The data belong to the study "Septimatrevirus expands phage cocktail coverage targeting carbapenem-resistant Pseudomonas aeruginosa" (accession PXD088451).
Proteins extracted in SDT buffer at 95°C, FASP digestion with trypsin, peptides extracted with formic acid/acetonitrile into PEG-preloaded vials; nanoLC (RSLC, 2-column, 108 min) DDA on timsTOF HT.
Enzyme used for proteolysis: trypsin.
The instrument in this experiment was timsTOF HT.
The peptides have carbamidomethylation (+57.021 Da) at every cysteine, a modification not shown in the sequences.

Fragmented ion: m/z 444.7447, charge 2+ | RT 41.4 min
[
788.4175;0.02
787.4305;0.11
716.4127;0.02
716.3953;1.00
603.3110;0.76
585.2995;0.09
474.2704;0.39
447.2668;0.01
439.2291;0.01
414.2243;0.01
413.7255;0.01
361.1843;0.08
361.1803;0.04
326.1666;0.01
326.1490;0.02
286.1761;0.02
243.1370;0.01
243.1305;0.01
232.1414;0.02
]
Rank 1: TALELEGR, probability 99%
PTMs: none | Molecular formula: C37H65N11O14 | Monoisotopic mass: 887.4712 Da | Precursor error: +4.0 ppm | Matched intensity: 93% | Precursor neutral mass: 887.475 Da | Order taken from the database: G7-R8
Identified fragments: 232.1414 = y2 | 361.1843 = y3 | 474.2704 = y4 | 603.3110 = y5 | 716.3953 = y6 | 787.4305 = y7 | 286.1761 = b3 | 585.2995 = y5-H2O